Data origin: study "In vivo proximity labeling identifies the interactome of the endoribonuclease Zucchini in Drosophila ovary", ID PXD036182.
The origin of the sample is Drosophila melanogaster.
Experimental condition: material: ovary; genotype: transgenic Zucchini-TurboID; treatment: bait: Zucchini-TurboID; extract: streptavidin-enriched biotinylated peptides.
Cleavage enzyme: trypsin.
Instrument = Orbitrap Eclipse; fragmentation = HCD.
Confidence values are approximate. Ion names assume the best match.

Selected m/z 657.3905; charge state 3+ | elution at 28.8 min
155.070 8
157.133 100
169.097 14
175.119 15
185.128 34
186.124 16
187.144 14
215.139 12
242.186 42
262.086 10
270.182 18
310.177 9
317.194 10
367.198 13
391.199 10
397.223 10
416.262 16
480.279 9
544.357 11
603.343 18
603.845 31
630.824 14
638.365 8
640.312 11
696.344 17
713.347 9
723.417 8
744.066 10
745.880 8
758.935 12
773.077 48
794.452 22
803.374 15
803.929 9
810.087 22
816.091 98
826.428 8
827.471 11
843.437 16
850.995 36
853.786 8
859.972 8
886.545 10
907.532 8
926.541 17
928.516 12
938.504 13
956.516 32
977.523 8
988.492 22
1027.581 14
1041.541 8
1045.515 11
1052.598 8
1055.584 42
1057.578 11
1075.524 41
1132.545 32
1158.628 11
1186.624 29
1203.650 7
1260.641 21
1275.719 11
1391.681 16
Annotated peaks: 175.119 = y1 +R | 886.545 = y8 | 1275.719 = y11 +C[Carbamidomethyl]TK | 638.365 = y11 2+ | 723.417 = y13 2+ +AV | 758.935 = y14 2+ +A | 794.452 = y15 2+ +A | 850.995 = y16 2+ +I | 907.532 = y17 2+ +L | 270.182 = b2 +[Carbamidomethyl]-VL | 956.516 = b9 | 938.504 = b9-H2O | 242.186 = a2
Likeliest peptide: [Carbamidomethyl]-VLIAAAVC[Carbamidomethyl]TKNGKVILSR [0.70]
Neutral mass: 1969.150 Da